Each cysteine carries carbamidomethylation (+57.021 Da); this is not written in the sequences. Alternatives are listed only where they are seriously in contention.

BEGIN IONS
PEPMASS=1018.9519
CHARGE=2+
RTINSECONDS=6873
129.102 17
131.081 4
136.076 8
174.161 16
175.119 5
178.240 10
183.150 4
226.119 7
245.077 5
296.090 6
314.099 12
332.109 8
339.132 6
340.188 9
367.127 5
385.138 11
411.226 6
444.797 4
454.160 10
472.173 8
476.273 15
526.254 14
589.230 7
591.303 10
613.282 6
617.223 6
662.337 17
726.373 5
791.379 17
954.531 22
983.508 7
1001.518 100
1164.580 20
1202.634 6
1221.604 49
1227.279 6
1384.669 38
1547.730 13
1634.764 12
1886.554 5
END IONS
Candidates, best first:
#1 EDSASYYGYPIEADSLEK | confident, 99%
Elemental formula: C90H129N19O35
Monoisotopic mass: 2035.8898 Da
Precursor mass error: -0.3 ppm
Species: Caenorhabditis elegans
Neutral mass: 2035.889 Da
Peak annotations: y9 = 1001.518, y11 = 1221.604, y12 = 1384.669, y10 = 1164.580, y6 = 662.337, y7 = 791.379, y1-H2O = 129.102, y4 = 476.273, internal-PIEAD = 526.254, y13 = 1547.730, y14 = 1634.764, b3-H2O = 314.099, b4-H2O = 385.138, y5 = 591.303, internal-PIE = 340.188, b5-H2O = 472.173, b3 = 332.109, immonium Y = 136.076, y9-H2O = 983.508, internal-PIEADS = 613.282, internal-PIEA = 411.226, b2 = 245.077

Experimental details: The specimen is from Caenorhabditis elegans. Sample details: material: whole body; genotype: wild type; treatment: Escherichia coli OP50 (control); time: 12 h post L4 (young adult); medium: peptone-free medium plates. The enzyme used for digestion was trypsin. Precursors were fragmented using HCD; instrument: Orbitrap Fusion Lumos.